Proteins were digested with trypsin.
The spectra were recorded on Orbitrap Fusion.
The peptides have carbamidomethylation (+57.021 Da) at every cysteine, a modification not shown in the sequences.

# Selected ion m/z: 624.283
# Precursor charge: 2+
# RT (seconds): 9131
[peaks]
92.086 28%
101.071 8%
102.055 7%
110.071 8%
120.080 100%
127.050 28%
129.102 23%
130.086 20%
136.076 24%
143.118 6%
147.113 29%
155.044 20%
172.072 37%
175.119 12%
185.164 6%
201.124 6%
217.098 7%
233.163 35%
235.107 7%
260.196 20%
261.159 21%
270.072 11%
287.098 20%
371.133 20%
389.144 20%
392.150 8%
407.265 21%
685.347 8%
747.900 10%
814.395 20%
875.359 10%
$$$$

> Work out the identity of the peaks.
E immonium = 102.06, F immonium = 120.08, y1-H2O = 129.10, y1-NH3 = 130.09, Y immonium = 136.08, y1 = 147.11, b2-NH3 = 155.04, b2 = 172.07, internal FL-CO = 233.16, y2 = 260.20, internal FL = 261.16, b3-NH3 = 270.07, b3 = 287.10, y3 = 407.27, y5 = 685.35, y6 = 814.40

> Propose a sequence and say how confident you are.
GNDFEDYFLK
Probability correct: 0.99
Other possibilities: none in contention

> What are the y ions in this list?
y1, y2, y3, y5 and y6.

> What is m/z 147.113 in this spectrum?
m/z 147.113 is identified as y1, representing the last residue (K), charge 1+.

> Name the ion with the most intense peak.
The signal at m/z 120.080 is annotated F immonium: the immonium ion of phenylalanine.

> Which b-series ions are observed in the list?
b2 and b3.